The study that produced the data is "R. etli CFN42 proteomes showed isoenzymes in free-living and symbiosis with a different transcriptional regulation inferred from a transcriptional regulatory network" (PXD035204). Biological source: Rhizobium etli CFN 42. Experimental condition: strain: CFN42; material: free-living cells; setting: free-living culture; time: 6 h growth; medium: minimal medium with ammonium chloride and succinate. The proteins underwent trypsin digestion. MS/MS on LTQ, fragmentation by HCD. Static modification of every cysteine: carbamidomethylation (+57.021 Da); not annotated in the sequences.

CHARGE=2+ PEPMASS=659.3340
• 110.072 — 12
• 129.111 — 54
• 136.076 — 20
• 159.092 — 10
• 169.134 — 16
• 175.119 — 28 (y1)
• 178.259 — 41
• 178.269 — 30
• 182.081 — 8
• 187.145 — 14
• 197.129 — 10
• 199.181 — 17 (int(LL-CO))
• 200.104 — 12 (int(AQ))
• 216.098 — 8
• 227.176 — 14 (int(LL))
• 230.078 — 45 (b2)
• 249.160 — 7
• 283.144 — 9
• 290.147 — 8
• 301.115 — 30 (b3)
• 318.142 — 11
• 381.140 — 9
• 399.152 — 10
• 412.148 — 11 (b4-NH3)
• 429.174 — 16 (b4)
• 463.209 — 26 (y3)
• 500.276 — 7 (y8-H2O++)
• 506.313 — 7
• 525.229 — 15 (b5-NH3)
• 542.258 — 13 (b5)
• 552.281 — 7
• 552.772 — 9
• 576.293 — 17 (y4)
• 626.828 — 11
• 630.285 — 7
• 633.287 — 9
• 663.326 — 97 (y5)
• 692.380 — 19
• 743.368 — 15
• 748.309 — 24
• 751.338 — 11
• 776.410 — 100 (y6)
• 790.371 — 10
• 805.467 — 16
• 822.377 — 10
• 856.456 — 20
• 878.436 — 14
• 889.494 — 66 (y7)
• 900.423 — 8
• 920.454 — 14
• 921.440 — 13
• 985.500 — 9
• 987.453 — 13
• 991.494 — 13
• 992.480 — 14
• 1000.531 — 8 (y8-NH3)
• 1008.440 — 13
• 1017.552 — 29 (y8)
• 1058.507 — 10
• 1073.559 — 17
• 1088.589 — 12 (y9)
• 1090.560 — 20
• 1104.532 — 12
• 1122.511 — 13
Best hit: DNAQLLSICQR (prob. 99%)
PTMs: only the fixed ones
Chemical formula: C53H92N18O19S
Error: +2.1 ppm
Intensity explained: 47%
Bonds covered: 8 of 10
Protein: Pilus assembly secretion ATP-binding protein (cpaF, Q2KDQ4)
Residues: 173-183
Observed mass: 1316.653 Da
Order taken from the database: D1-N2, C9-Q10